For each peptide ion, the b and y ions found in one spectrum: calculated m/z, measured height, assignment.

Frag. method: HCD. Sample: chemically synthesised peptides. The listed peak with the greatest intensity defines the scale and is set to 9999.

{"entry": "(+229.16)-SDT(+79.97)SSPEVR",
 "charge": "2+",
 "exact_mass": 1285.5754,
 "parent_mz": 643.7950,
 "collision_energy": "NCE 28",
 "peaks": {"274.187": [9999, "y2"],"674.347": [7797, "y6"],"500.283": [4499, "y4"],"1013.403": [4399, "b7"],"432.229": [3701, "b2"],"175.119": [2800, "y1"],"787.307": [2400, "b5"],"1112.471": [1500, "b8"],"587.315": [1100, "y5"],"613.243": [1000, "b3"],"855.361": [800, "y7"]}}

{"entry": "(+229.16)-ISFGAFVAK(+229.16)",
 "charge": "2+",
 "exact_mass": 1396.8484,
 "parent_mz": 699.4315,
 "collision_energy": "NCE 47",
 "peaks": {"343.254": [9999, "b1"],"430.286": [6601, "b2"],"376.276": [6201, "y1"],"447.313": [5800, "y2"],"705.413": [4899, "b5"],"634.376": [4699, "b4"],"852.482": [2300, "b6"],"546.381": [1999, "y3"],"577.355": [1800, "b3"],"693.450": [1100, "y4"],"821.508": [600, "y6"],"951.550": [600, "b7"],"1055.609": [400, "y8"],"764.487": [300, "y5"],"968.577": [300, "y7"],"1022.587": [100, "b8"]}}

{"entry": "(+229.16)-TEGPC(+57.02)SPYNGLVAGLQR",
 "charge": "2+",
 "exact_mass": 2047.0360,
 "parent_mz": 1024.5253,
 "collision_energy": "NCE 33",
 "peaks": {"460.260": [9999, "b2"],"331.218": [5000, "b1"],"175.119": [4699, "y1"],"517.282": [4599, "b3"],"861.397": [4499, "b6"],"1187.653": [4299, "y11"],"544.320": [2900, "y5"],"1588.790": [2700, "y15"],"774.365": [2400, "b5"],"473.283": [1999, "y4"],"813.494": [1899, "y8"],"1274.685": [1600, "y12"],"643.389": [1400, "y6"],"1531.769": [1300, "y14"],"927.537": [1100, "y9"],"1405.662": [1000, "b11"],"1504.730": [900, "b12"],"1717.833": [900, "y16"],"303.178": [700, "y2"],"1121.513": [700, "b8"],"1235.556": [700, "b9"],"1292.578": [700, "b10"],"1090.600": [600, "y10"],"756.473": [500, "y7"],"1434.716": [400, "y13"],"1575.767": [400, "b13"],"614.335": [200, "b4"],"766.388": [200, "y14++"],"1632.789": [200, "b14"],"1873.932": [200, "b16"]}}

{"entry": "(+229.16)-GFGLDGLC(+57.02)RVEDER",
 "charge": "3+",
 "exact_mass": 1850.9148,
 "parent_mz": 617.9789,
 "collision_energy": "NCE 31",
 "peaks": {"774.888": [9999, "b12++"],"304.162": [7201, "y2"],"567.272": [2700, "y9++"],"719.393": [2099, "b5"],"175.119": [1000, "y1"],"839.409": [700, "b13++"],"717.374": [400, "b11++"],"776.414": [400, "b6"],"603.319": [300, "b9++"],"419.188": [200, "y3"],"491.282": [200, "b3"],"647.299": [200, "y5"],"889.498": [200, "b7"],"548.231": [100, "y4"]}}

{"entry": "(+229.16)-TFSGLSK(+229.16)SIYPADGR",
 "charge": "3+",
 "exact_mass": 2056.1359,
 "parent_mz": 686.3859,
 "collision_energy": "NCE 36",
 "peaks": {"232.140": [9999, "y2"],"633.877": [1800, "b8++"],"175.119": [1400, "y1"],"331.218": [1400, "b1"],"515.257": [1400, "y5"],"622.340": [1300, "b4"],"590.361": [1000, "b7++"],"478.286": [600, "b2"],"565.318": [600, "b3"],"678.321": [600, "y6"],"690.419": [600, "b9++"],"347.167": [300, "y3"],"418.204": [100, "y4"],"661.867": [100, "y10++"]}}

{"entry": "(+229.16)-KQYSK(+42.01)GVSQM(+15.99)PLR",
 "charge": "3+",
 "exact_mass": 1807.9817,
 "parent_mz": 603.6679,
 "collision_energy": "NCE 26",
 "peaks": {"903.472": [9999, "y8"],"747.382": [9501, "y6"],"486.324": [7201, "b2"],"385.256": [5698, "y3"],"649.387": [4499, "b3"],"532.291": [3100, "y4"],"736.419": [3100, "b4"],"482.277": [2900, "b6++"],"531.811": [2700, "b7++"],"537.292": [2700, "y9++"],"580.808": [2500, "y10++"],"660.350": [2500, "y5"],"846.450": [2500, "y7"],"175.119": [2400, "y1"],"453.766": [1500, "b5++"],"1073.577": [1500, "y9"],"374.195": [1300, "y6++"],"575.327": [1200, "b8++"],"906.525": [1200, "b5"],"423.729": [1000, "y7++"],"368.713": [900, "b4++"],"712.874": [900, "b10++"],"963.546": [900, "b6"],"1062.615": [900, "b7"],"325.197": [700, "b3++"],"243.666": [600, "b2++"],"452.239": [600, "y8++"]}}

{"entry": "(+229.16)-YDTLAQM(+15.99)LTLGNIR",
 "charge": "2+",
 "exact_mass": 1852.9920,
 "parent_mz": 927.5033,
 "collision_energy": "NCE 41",
 "peaks": {"508.260": [9999, "b2"],"722.392": [6401, "b4"],"609.308": [5800, "b3"],"793.429": [5800, "b5"],"175.119": [5497, "y1"],"921.488": [4199, "b6"],"393.234": [3000, "b1"],"572.352": [2600, "y5"],"786.483": [1500, "y7"],"459.267": [1400, "y4"],"673.399": [1200, "y6"],"288.203": [1100, "y2"],"933.519": [700, "y8"],"402.246": [500, "y3"]}}

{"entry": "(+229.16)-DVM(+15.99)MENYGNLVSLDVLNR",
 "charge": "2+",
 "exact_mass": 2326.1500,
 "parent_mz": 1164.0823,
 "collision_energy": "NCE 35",
 "peaks": {"501.314": [9999, "y4"],"345.197": [7797, "b1"],"444.266": [4699, "b2"],"175.119": [2800, "y1"],"816.457": [2400, "y7"],"1199.674": [1899, "y11"],"616.341": [1300, "y5"],"915.526": [1300, "y8"],"402.246": [1200, "y3"],"1476.781": [1200, "y13"],"289.162": [1000, "y2"],"1362.738": [1000, "y12"],"729.425": [800, "y6"],"591.301": [700, "b3"],"965.427": [700, "b6"],"1028.610": [700, "y9"],"722.341": [600, "b4"],"851.384": [600, "b5"],"1605.823": [600, "y14"],"1142.653": [500, "y10"],"1128.490": [400, "b7"],"1299.555": [400, "b9"],"1412.639": [300, "b10"],"1185.512": [200, "b8"],"1736.864": [200, "y15"],"1598.739": [100, "b12"]}}

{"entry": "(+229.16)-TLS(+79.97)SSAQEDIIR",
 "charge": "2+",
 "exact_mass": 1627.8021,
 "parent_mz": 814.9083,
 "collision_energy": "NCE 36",
 "peaks": {"175.119": [9999, "y1"],"401.287": [9599, "y3"],"331.218": [5898, "b1"],"516.314": [3200, "y4"],"444.302": [2099, "b2"],"288.203": [1800, "y2"],"1018.516": [900, "y9"],"844.452": [700, "y7"],"931.484": [700, "y8"],"645.357": [600, "y5"]}}

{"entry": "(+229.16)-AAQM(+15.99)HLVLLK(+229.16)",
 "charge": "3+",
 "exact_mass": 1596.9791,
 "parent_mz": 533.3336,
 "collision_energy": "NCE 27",
 "peaks": {"392.702": [9999, "b5++"],"449.244": [9501, "b6++"],"498.779": [7099, "b7++"],"602.444": [5600, "y3"],"701.512": [5600, "y4"],"489.360": [4099, "y2"],"376.276": [2800, "y1"],"555.321": [2800, "b8++"],"647.338": [1300, "b4"],"814.596": [900, "y5"],"500.303": [500, "b3"],"611.863": [500, "b9++"],"784.397": [500, "b5"],"476.331": [400, "y6++"]}}